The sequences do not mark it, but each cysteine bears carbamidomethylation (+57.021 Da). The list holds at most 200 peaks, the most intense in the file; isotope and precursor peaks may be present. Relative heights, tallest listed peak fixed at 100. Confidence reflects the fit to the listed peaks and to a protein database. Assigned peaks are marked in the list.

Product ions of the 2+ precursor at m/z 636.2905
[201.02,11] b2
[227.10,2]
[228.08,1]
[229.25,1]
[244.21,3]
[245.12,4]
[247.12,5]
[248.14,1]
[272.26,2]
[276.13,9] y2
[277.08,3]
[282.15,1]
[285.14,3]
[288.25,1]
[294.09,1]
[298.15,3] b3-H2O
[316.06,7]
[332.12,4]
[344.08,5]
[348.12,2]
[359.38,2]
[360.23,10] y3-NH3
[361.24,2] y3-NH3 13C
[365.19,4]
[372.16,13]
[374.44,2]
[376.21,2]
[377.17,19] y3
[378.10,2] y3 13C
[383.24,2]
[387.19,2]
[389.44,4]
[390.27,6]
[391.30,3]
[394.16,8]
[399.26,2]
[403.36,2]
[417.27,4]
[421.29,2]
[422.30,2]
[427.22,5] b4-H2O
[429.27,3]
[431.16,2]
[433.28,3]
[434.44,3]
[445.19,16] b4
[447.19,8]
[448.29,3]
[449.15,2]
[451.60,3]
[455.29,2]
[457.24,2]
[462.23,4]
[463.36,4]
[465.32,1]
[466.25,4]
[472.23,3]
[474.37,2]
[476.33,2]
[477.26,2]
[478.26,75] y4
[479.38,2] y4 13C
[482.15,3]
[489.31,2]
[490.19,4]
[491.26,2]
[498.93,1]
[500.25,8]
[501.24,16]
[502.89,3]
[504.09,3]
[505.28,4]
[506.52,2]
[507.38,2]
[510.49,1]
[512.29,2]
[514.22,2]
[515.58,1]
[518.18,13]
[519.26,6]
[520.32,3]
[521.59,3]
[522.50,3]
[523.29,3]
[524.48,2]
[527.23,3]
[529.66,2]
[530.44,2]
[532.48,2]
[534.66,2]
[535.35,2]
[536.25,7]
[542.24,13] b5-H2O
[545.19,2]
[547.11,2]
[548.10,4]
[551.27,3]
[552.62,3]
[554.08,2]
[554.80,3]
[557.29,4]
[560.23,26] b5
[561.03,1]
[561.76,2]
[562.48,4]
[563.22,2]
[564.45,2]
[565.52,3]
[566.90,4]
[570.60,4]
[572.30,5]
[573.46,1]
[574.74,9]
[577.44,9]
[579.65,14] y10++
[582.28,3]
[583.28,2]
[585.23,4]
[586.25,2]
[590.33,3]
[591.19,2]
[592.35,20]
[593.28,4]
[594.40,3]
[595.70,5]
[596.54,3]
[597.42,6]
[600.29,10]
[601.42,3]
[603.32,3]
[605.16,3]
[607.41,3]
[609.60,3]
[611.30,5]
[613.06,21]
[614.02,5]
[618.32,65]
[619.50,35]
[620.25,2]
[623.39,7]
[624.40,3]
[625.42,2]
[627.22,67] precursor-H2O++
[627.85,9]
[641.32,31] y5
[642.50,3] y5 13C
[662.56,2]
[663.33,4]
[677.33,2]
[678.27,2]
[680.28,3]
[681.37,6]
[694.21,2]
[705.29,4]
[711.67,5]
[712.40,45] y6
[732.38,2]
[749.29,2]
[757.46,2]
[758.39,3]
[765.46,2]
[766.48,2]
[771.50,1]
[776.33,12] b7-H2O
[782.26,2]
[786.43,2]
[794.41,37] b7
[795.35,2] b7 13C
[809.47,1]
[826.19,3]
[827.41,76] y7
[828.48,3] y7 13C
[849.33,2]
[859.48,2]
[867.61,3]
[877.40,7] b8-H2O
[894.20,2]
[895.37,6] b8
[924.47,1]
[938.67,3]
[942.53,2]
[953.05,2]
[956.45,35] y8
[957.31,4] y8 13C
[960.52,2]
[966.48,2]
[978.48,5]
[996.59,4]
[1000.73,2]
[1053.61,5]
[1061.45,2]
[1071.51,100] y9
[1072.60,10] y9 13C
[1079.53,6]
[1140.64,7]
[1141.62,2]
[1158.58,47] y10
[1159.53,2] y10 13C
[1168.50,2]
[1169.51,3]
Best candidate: ISDEDAYTTTR - 0.99
Modified residues: none
Theoretical neutral mass: 1270.5677 Da
Intensity explained: 51%
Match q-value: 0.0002
Taxon: Bacillus subtilis
Stretches of unproven order: T10-R11

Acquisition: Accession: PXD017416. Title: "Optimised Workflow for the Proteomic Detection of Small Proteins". This one is from Bacillus subtilis subsp. subtilis str. 168. Sample details: strain: 168 trp+; material: cells; extract: trypsin digest; method: LTQ Orbitrap Elite, CID. The enzyme used for digestion was trypsin. Fragmentation | CID. Expect fragment mass errors of up to 0.5 m/z.